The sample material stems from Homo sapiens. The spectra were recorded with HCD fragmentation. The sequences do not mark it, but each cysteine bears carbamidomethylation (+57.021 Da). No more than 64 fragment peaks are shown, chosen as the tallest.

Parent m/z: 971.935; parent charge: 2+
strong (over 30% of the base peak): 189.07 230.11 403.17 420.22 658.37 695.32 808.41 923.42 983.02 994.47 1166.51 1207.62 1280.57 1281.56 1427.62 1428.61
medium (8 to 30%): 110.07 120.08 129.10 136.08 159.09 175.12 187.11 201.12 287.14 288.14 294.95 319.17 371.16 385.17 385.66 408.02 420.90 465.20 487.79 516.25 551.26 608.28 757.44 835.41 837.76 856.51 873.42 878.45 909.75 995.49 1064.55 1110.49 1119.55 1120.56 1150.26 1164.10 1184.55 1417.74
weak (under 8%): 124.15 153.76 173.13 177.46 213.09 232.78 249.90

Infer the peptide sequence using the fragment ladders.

Precursor m/z = 971.935, charge = 2+, neutral mass = 1941.855 Da.

Start at 19.018 (water plus a proton) and follow the y series from the C-terminus:
y1 175.12: +156.10 = R
y3 319.17: +144.05 = a gap, perhaps G + S
y4 420.22: +101.05 = T
y5 551.26: +131.04 = M
y6 608.28: +57.02 = G
y7 695.32: +87.04 = S
y8 808.41: +113.09 = L/I
y9 923.42: +115.01 = D
y10 994.47: +71.05 = A
y12 1166.51: +172.04 = a gap, perhaps D + G
y13 1280.57: +114.06 = N
y14 1427.62: +147.05 = F
Mass difference, last y ion to MH+: 515.24 = unidentified residues

b ladder, starting at 1.007 for a proton, read from the N-terminus:
b2 189.07: +188.06 = a gap, perhaps G + M, or S + T
b3 288.14: +99.07 = V
b4 403.17: +115.03 = D
b5 516.25: +113.08 = L/I

From these steps alone: (188.06 Da)VDLFN(172.04 Da)ADLSGMT(144.05 Da)R. I and L are not distinguished.

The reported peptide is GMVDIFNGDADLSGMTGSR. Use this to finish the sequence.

GM accounts for the 188.06 gap (calc. 188.062).
GD accounts for the 172.04 gap (calc. 172.048).
GS accounts for the 144.05 gap (calc. 144.053).
Its calculated mass is 1941.856 Da, and the precursor gives 1941.855.

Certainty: 0.99
Annotated peaks:
ion	m/z
y14 isotope	1428.61
y14	1427.62
y12	1166.51
y10	994.47
y13 isotope	1281.56
b4	403.17
b2	189.07
y4	420.22
y7	695.32
y13	1280.57
y9	923.42
y8	808.41
y6	608.28
b5	516.25
y5	551.26
internal LS	201.12
b3	288.14
immonium F	120.08
y1	175.12
y3	319.17
internal LS-28	173.13